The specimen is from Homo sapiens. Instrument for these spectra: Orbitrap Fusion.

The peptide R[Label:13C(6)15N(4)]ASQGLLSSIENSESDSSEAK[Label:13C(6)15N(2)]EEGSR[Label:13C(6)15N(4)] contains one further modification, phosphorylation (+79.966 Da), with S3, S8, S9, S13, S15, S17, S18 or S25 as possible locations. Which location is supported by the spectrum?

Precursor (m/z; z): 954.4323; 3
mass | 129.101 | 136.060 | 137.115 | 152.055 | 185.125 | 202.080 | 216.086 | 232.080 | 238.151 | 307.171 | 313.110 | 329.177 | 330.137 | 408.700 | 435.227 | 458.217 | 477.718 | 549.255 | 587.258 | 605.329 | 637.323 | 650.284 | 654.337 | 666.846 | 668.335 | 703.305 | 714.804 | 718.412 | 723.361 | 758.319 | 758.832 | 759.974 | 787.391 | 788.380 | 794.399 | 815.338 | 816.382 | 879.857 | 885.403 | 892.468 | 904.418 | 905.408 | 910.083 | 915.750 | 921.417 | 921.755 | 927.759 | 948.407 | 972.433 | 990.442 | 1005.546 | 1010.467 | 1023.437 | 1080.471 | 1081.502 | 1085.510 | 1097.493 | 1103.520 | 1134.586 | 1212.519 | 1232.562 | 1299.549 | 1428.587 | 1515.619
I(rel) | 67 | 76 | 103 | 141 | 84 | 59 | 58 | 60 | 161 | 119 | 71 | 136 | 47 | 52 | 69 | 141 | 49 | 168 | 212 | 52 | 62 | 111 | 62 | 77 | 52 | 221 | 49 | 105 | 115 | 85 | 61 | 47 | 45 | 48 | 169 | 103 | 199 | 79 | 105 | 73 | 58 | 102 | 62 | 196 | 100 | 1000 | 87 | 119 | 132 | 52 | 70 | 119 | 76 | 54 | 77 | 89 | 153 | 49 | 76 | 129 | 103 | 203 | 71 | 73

S3 accounts for b7 2+ at 408.700, b6 at 703.305 and y19 2+ at 1023.437, which S8 cannot do. The modification must be on S3, not on S9, to fit b7 2+ at 408.700, b6 at 703.305 and y19 2+ at 1023.437. Supporting ion data: b6 at 703.305, y15 2+ at 815.338 and b11 at 1232.562. Fit: S3, not S13. Modification site S3, peptide R[Label:13C(6)15N(4)]AS[Phospho]QGLLSSIENSESDSSEAK[Label:13C(6)15N(2)]EEGSR[Label:13C(6)15N(4)].

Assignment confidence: 99%
Assigned peaks:
m/z 185.125: y1
m/z 202.080: int(NS)
m/z 238.151: b2
m/z 307.171: b3-H3PO4
m/z 329.177: y3
m/z 408.700: b7 2+
m/z 435.227: b4-H3PO4
m/z 458.217: y4
m/z 549.255: y10 2+
m/z 587.258: y5
m/z 605.329: b6-H3PO4
m/z 650.284: y12 2+
m/z 668.335: b13-H3PO4 2+
m/z 703.305: b6
m/z 714.804: y13 2+
m/z 718.412: b7-H3PO4
m/z 723.361: y6
m/z 758.319: y14 2+
m/z 758.832: y14 2+ M+1
m/z 794.399: y7
m/z 815.338: y15 2+
m/z 816.382: b7
m/z 879.857: y16 2+
m/z 885.403: b8-H2O
m/z 892.468: b9-H3PO4
m/z 905.408: y8-H2O
m/z 921.755: prec-H3PO4 3+
m/z 948.407: prec-H2O 3+
m/z 972.433: b9-H2O
m/z 990.442: b9
m/z 1005.546: b10-H3PO4
m/z 1010.467: y9
m/z 1023.437: y19 2+
m/z 1080.471: y10-NH3
m/z 1085.510: b10-H2O
m/z 1097.493: y10
m/z 1103.520: b10
m/z 1134.586: b11-H3PO4
m/z 1212.519: y11
m/z 1232.562: b11
m/z 1299.549: y12
m/z 1428.587: y13
m/z 1515.619: y14